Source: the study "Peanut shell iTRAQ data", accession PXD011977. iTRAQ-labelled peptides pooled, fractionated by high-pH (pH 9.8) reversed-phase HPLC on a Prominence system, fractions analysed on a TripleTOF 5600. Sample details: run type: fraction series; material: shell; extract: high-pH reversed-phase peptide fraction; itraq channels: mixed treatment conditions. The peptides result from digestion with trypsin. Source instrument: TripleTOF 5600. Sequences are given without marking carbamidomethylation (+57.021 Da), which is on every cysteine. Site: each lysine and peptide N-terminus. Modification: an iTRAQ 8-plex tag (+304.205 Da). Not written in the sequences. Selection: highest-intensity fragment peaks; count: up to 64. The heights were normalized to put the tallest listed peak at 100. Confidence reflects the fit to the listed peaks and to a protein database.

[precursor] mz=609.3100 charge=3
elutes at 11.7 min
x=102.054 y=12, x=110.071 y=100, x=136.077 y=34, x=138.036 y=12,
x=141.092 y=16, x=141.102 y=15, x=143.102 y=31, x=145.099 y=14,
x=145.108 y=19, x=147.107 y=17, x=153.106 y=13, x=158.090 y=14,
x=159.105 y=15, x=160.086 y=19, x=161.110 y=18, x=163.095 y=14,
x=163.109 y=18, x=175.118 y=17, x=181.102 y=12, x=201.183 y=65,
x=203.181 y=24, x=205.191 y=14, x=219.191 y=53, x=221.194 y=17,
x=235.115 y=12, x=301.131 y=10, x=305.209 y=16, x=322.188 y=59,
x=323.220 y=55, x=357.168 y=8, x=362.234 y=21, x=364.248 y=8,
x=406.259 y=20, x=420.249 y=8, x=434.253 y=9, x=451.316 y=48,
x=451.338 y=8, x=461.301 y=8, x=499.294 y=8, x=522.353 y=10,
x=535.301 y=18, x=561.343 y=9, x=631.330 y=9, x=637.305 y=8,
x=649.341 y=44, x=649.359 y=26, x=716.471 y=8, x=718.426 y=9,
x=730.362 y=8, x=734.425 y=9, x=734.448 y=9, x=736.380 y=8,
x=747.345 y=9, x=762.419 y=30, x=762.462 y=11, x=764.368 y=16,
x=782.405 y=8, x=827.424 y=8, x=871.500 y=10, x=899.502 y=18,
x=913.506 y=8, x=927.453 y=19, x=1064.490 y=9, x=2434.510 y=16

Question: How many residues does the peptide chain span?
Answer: 12 amino acid residues.

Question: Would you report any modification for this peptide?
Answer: No, nothing to report.

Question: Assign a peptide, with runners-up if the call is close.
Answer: TENLHYQAQDFR [secure]

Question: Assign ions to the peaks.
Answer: 175.118 is y1; 322.188 is y2; 764.368 is y6; 1064.490 is y8; 406.259 is b1; 535.301 is b2; 649.341 is b3; 762.419 is b4; 899.502 is b5; 631.330 is b8(2+); 158.090 is y1-NH3; 747.345 is y6-NH3; 637.305 is y10-H2O(2+); 102.054 is immonium E; 110.071 is immonium H; 136.077 is immonium Y